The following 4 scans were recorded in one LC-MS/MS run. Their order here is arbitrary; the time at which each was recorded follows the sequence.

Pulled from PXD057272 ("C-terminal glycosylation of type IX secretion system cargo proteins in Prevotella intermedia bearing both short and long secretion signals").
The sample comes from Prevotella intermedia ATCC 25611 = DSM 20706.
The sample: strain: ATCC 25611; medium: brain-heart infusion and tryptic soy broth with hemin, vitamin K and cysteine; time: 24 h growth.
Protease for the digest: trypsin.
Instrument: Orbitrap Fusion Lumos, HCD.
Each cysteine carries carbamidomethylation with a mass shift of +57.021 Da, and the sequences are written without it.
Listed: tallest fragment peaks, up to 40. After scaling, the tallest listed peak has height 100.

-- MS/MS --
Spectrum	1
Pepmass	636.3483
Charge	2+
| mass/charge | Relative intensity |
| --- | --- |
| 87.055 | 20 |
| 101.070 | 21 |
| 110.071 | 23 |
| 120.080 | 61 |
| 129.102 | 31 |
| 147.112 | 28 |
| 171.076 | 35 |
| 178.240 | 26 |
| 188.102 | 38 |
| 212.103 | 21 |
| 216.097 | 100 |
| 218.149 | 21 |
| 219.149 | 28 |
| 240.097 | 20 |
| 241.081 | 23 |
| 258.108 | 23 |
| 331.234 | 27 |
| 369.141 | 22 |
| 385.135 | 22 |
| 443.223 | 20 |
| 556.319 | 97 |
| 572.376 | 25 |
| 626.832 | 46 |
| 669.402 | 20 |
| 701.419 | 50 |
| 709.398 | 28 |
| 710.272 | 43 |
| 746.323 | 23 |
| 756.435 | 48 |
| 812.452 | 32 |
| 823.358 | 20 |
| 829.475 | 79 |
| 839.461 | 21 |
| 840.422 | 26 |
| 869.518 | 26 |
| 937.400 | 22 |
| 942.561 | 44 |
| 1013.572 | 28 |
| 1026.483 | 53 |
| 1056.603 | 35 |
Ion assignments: 87.055 -> a1, 101.070 -> imm Q, 129.102 -> y1-H2O, 147.112 -> y1, 188.102 -> a2, 216.097 -> b2, 218.149 -> y2, 331.234 -> y3, 443.223 -> b4, 572.376 -> y5, 701.419 -> y6, 812.452 -> y7-NH3, 829.475 -> y7, 942.561 -> y8, 1056.603 -> y9
Best hit: NTNIQELQLAK (0.99)
Eluted at 33.6 min

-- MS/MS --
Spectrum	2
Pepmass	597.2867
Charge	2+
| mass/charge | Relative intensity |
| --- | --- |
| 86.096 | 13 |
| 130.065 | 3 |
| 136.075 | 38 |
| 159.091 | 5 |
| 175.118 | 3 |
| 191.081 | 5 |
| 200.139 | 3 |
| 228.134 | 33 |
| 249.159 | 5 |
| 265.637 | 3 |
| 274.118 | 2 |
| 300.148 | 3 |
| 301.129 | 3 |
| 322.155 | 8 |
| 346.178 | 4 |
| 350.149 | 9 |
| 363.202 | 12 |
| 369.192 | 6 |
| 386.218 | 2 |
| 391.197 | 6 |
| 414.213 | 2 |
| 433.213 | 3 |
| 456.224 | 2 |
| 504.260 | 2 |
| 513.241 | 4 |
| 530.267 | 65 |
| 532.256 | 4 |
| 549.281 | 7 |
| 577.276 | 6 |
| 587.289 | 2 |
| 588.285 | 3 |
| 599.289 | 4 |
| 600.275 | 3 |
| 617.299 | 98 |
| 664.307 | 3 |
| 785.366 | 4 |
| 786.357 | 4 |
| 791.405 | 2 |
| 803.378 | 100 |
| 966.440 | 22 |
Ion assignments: 86.096 -> imm L/I, 136.075 -> imm Y, 159.091 -> imm W, 175.118 -> y1, 200.139 -> a3, 228.134 -> b3, 265.637 -> y5++, 274.118 -> internal-WS, 300.148 -> y6-H2O++, 322.155 -> internal-YW-CO, 350.149 -> internal-YW, 363.202 -> a4, 391.197 -> b4, 433.213 -> y4, 513.241 -> y5-NH3, 530.267 -> y5, 549.281 -> a5, 577.276 -> b5, 588.285 -> precursor-H2O++, 599.289 -> y6-H2O, 600.275 -> y6-NH3, 617.299 -> y6, 664.307 -> b6, 785.366 -> y7-H2O, 786.357 -> y7-NH3, 803.378 -> y7, 966.440 -> y8
Best hit: GGLYWSPSGNR (0.99)
Eluted at 34.2 min

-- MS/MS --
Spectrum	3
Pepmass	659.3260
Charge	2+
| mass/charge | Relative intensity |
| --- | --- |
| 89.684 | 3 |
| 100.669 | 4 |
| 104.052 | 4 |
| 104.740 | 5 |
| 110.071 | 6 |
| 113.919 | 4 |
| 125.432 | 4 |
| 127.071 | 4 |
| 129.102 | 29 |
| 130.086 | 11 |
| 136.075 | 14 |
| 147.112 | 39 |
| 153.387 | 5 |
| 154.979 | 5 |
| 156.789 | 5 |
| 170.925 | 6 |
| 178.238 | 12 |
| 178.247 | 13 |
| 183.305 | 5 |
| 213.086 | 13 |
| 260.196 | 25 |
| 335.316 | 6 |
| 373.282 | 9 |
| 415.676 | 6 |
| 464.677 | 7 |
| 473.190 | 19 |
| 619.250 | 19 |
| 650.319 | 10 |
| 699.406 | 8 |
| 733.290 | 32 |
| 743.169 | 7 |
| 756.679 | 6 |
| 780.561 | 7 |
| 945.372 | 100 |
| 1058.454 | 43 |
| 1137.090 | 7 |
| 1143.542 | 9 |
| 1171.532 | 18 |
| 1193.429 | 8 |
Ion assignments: 104.052 -> imm M, 129.102 -> y1-H2O, 130.086 -> y1-NH3, 147.112 -> y1, 213.086 -> internal-PD, 260.196 -> y2, 373.282 -> y3, 415.676 -> b7++, 464.677 -> b8-NH3++, 473.190 -> b8++, 619.250 -> b5, 650.319 -> precursor-H2O++, 699.406 -> y6, 733.290 -> b6, 945.372 -> b8, 1058.454 -> b9, 1143.542 -> a10, 1171.532 -> b10
Best hit: MRTDDNPDIIK (0.99)
Eluted at 26.0 min

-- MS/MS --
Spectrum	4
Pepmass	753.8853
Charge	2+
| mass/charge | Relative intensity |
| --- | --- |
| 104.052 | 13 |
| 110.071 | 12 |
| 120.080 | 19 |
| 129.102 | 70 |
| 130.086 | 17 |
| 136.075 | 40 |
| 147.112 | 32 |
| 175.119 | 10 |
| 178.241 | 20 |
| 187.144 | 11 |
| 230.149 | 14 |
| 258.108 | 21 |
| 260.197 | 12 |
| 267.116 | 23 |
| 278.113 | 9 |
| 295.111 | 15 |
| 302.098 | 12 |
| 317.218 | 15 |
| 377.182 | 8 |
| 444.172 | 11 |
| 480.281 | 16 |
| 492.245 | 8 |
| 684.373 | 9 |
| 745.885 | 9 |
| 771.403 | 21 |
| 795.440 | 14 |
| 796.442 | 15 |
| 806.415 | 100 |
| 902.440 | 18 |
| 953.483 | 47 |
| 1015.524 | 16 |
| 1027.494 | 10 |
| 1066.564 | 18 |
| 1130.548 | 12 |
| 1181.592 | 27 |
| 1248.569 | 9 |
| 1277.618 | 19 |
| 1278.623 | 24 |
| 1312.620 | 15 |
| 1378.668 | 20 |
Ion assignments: 104.052 -> imm M, 120.080 -> imm F, 129.102 -> y1-H2O, 130.086 -> y1-NH3, 136.075 -> imm Y, 147.112 -> y1, 230.149 -> b2, 260.197 -> y2, 317.218 -> y3, 480.281 -> y4, 492.245 -> b4, 684.373 -> y6, 771.403 -> y7, 902.440 -> y8, 1015.524 -> y9, 1027.494 -> b9, 1130.548 -> y10, 1277.618 -> y11, 1278.623 -> y11 isotope, 1378.668 -> y12
Best hit: KTFDLMSGFYGIK (0.99)
Eluted at 45.2 min